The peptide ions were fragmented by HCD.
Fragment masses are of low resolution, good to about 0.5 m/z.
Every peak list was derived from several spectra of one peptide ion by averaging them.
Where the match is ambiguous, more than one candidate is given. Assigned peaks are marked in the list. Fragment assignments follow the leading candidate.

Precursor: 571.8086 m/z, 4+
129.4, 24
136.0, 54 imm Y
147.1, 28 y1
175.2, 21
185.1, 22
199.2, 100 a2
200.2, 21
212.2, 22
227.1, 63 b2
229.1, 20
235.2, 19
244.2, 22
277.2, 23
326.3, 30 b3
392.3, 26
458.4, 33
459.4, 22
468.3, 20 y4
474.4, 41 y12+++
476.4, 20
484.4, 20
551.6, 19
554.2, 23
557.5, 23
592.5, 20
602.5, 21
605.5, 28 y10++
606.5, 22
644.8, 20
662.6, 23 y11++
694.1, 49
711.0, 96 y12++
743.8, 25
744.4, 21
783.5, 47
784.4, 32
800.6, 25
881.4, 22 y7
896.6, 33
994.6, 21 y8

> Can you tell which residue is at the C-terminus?
Lysine (K).

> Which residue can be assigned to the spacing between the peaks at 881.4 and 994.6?
Subtraction gives 113.2, which matches the residue mass of leucine or isoleucine (L/I) (113.1).

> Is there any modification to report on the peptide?
No modification to report.

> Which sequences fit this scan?
LLVYEFVPNNTLEFHLHAK
Conf.: very strong, 99%
Next best: none in contention

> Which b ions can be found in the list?
b2 and b3.